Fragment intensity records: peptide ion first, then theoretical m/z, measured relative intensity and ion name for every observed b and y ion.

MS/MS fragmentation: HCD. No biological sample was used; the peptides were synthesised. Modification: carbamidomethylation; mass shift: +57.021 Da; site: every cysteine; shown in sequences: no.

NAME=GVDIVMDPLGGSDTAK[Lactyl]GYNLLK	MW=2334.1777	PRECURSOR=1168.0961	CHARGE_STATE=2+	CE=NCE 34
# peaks
157.097  298 (b2)
272.124  1000 (b3)
385.208  427 (b4)
484.277  427 (b5)
707.409  433 (y6)
907.525  421 (y7)
1605.848  748 (y15)
END

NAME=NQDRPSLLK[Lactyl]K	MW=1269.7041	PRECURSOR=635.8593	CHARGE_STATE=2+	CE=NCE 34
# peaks
147.113  432 (y1)
243.109  58 (b2)
347.229  706 (y2)
358.136  24 (b3)
406.206  45 (b7++)
457.295  117 (y7++)
460.313  94 (y3)
462.749  29 (b8++)
514.237  134 (b4)
562.807  38 (b9++)
573.397  28 (y4)
578.838  57 (y9++)
698.322  67 (b6)
757.482  92 (y6)
811.406  429 (b7)
913.583  54 (y7)
924.490  1000 (b8)
1028.610  117 (y8)
1124.606  454 (b9)
END

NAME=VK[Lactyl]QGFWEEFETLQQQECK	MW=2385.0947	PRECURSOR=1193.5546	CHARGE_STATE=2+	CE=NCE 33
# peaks
147.113  135 (y1)
300.192  1000 (b2)
428.250  228 (b3)
485.272  144 (b4)
632.340  126 (b5)
818.420  148 (b6)
947.462  105 (b7)
END

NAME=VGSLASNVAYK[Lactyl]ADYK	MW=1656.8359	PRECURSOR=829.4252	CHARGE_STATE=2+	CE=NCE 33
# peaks
147.113  572 (y1)
157.097  49 (b2)
244.129  1000 (b3)
357.213  90 (b4)
428.250  224 (b5)
496.240  103 (y4)
515.282  212 (b6)
696.356  418 (y5)
859.420  516 (y6)
962.494  55 (b10)
1414.721  607 (y12)
END

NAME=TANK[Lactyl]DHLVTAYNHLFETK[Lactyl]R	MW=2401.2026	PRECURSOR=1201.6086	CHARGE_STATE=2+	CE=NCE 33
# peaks
175.119  245 (y1)
476.283  163 (y3)
487.251  149 (b4)
602.278  234 (b5)
605.325  121 (y4)
739.337  878 (b6)
752.394  292 (y5)
852.421  684 (b7)
865.478  198 (y6)
900.973  161 (y14++)
951.489  406 (b8)
1002.537  181 (y7)
1116.580  284 (y8)
1123.574  168 (b10)
1279.643  516 (y9)
1350.680  413 (y10)
1451.728  1000 (y11)
1550.796  578 (y12)
1663.880  318 (y13)
1800.939  203 (y14)
END

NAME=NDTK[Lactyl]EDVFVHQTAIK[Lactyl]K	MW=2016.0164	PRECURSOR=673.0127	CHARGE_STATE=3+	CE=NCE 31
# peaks
147.113  806 (y1)
230.077  684 (b2)
266.124  58 (b4++)
331.125  192 (b3)
347.229  687 (y2)
449.261  270 (y7++)
460.313  125 (y3)
498.795  93 (y8++)
531.241  8 (b4)
531.350  109 (y4)
572.330  161 (y9++)
621.864  319 (y10++)
632.398  359 (y5)
660.284  8 (b5)
679.377  254 (y11++)
743.844  26 (b12++)
743.899  1000 (y12++)
760.456  426 (y6)
775.310  19 (b6)
843.957  299 (y13++)
874.379  6 (b7)
894.481  266 (y14++)
897.515  553 (y7)
935.963  26 (b15++)
951.994  31 (y15++)
996.584  201 (y8)
1021.447  2 (b8)
1120.516  19 (b9)
1143.652  209 (y9)
1242.720  50 (y10)
1357.747  71 (y11)
1486.790  35 (y12)
1670.802  14 (b14)
END

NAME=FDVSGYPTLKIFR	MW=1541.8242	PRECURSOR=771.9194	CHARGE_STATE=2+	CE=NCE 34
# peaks
175.119  692 (y1)
322.187  123 (y2)
362.171  182 (b3)
435.271  243 (y3)
874.551  1000 (y7)
1037.614  94 (y8)
1094.636  226 (y9)
1181.668  424 (y10)
END

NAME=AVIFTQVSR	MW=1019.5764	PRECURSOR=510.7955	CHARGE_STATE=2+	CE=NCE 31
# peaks
171.113  657 (b2)
175.119  1000 (y1)
262.151  109 (y2)
284.197  144 (b3)
295.666  14 (y5++)
361.219  92 (y3)
431.265  31 (b4)
489.278  116 (y4)
532.313  7 (b5)
590.326  515 (y5)
660.372  3 (b6)
737.394  604 (y6)
850.478  595 (y7)
END

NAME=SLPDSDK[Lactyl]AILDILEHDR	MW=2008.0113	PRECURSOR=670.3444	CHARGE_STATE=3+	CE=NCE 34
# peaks
175.119  907 (y1)
201.123  280 (b2)
290.146  70 (y2)
335.169  161 (y5++)
391.711  173 (y6++)
427.205  316 (y3)
556.247  478 (y4)
597.828  69 (y10++)
615.262  312 (b6)
669.331  635 (y5)
697.886  102 (y11++)
782.416  470 (y6)
856.429  264 (y14++)
897.442  898 (y7)
904.955  201 (y15++)
1010.527  1000 (y8)
1123.611  489 (y9)
1194.648  355 (y10)
1394.764  90 (y11)
END

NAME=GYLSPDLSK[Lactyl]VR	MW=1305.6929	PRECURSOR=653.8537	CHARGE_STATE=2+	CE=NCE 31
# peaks
175.119  127 (y1)
221.092  567 (b2)
274.187  20 (y2)
334.176  280 (b3)
395.227  86 (y6++)
421.208  109 (b4)
443.753  383 (y7++)
474.303  10 (y3)
487.269  110 (y8++)
561.336  117 (y4)
625.343  21 (y10++)
674.420  183 (y5)
789.446  108 (y6)
833.404  10 (b8)
886.499  1000 (y7)
973.531  335 (y8)
1086.615  49 (y9)
END